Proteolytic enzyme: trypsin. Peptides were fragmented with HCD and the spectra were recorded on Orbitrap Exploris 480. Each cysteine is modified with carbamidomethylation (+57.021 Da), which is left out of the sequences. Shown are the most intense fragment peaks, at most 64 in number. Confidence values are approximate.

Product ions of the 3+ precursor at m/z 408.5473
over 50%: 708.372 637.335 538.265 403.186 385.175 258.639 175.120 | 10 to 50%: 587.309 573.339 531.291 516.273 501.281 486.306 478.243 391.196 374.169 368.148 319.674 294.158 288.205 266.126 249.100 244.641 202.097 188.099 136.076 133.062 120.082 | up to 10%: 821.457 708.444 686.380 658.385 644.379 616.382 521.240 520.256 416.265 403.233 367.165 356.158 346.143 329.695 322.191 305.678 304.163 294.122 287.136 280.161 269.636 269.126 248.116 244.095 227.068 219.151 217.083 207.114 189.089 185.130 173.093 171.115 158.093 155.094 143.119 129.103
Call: HQHLAVFSER [99%]
PTMs: none; Mass error: -0.5 ppm; Matched intensity: 71%; Cleavages seen: 8 of 9
Annotation: 120.082 [immonium F], 143.119 [internal AV-28], 158.093 [y1-17], 171.115 [internal AV], 175.120 [y1], 185.130 [internal LA], 189.089 [internal SE-28], 202.097 [b3^2], 217.083 [internal SE], 248.116 [b2-18], 249.100 [b2-17], 258.639 [b4^2], 266.126 [b2], 269.636 [y4^2], 287.136 [y2-17], 294.158 [b5^2], 304.163 [y2], 322.191 [internal HLA], 374.169 [y3-17], 385.175 [b3-18], 391.196 [y3], 403.186 [b3], 516.273 [b4], 520.256 [y4-18], 521.240 [y4-17], 538.265 [y4], 587.309 [b5], 637.335 [y5], 658.385 [a6], 686.380 [b6], 708.372 [y6], 821.457 [y7]